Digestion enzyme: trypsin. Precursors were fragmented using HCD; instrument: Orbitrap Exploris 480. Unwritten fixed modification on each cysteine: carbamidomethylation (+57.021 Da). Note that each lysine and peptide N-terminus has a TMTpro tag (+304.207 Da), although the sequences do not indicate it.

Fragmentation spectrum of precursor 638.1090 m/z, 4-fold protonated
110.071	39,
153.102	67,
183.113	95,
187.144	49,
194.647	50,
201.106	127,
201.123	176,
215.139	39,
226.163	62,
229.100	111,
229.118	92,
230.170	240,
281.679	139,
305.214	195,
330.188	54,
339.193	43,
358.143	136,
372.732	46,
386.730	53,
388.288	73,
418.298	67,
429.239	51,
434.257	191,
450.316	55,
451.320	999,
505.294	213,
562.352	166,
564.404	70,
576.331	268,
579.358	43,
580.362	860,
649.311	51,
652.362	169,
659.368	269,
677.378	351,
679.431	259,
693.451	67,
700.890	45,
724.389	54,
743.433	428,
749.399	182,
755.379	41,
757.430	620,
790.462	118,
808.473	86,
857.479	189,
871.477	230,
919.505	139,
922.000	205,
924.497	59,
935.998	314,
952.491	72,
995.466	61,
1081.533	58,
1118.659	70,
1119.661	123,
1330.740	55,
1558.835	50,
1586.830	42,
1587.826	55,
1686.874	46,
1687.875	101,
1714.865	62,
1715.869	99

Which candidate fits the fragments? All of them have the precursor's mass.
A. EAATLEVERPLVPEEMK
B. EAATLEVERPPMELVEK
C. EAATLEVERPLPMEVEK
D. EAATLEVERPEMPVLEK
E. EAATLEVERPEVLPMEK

C
The number of matched b and y ions is 11 for A, 13 for B, 16 for C, 12 for D and 12 for E.

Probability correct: 99%
Fragment matches: 451.320: y1+; 580.362: y2+; 757.430: b11++; 677.378: b4+; 935.998: b14++; 659.368: b4-H2O+; 576.331: b3+; 679.431: y3+; 871.477: b13++; 505.294: b2+; 305.214: tag ion; 434.257: b1+; 201.123: internal-EV-CO; 652.362: b9++; 562.352: y2-H2O+; 281.679: y2-H2O++; 919.505: b6+; 358.143: internal-PME; 201.106: internal-PM-CO; 790.462: b5+; 229.100: internal-PM; 229.118: internal-EV; 808.473: y4+; 226.163: y1++; 187.144: internal-TL-CO; 700.890: b10++; 215.139: internal-TL